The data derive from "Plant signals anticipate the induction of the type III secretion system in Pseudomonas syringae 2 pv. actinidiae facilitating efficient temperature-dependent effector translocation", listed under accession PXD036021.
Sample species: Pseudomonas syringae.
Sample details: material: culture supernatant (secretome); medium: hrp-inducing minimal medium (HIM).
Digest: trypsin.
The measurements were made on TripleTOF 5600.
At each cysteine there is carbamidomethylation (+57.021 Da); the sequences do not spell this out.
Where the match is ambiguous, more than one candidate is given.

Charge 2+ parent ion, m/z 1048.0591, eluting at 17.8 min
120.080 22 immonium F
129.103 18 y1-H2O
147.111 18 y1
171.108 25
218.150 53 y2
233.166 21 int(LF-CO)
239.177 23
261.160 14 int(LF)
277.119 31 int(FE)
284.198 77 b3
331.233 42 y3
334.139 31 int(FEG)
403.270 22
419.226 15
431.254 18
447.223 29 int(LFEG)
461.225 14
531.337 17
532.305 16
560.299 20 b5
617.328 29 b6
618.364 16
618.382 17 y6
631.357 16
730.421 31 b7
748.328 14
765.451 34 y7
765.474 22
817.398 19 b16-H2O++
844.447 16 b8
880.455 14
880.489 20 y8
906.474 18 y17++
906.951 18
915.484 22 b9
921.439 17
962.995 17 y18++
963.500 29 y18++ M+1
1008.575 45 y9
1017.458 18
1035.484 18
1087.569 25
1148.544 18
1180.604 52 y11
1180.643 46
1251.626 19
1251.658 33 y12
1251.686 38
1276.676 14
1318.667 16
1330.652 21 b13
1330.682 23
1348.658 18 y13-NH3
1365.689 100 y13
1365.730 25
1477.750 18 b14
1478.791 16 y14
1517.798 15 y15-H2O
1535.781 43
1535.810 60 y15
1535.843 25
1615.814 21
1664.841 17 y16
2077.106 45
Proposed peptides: {"VALFEGINAGDKDFSSLIAK": "99%"}
Modifications: none | Formula: C95H151N23O30 | Monoisotopic mass: 2094.0997 Da | Intensity explained: 61% | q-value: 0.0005 | Neutral mass: 2094.104 Da